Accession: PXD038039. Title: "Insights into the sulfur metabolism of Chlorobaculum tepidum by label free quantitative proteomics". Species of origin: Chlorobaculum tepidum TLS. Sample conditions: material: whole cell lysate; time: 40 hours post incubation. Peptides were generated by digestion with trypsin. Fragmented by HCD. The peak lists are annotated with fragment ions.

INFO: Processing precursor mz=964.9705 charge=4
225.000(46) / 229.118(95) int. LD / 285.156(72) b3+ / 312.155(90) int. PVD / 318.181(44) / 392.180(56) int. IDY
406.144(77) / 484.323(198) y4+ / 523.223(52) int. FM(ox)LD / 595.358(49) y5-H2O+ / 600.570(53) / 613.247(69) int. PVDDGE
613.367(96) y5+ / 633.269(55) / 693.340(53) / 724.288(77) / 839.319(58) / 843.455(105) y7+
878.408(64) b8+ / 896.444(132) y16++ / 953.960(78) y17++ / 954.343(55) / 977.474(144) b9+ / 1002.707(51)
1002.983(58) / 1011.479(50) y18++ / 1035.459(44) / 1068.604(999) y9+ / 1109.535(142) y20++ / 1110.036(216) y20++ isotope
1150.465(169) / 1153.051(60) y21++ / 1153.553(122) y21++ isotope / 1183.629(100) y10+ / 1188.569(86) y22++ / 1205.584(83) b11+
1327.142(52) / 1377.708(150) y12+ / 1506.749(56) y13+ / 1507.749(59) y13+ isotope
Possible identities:
1. GVQFM(ox)LDAVIDYLASPVDDGEVEGHDPKTEEPIVR: near certain
Mods: oxidation on M5 | Formula: C169H262N42O59S | Monoisotopic mass: 3855.8513 Da | Bonds covered: 17 of 34 | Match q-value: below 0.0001 | Precursor neutral mass: 3855.853 Da | Order not shown by the fragments: G1-Q3, F4-A8, I10-D11, Y12-L13, P16-V17, G20-V22, G24-H25, P27-K28, T29-E30, P32-R35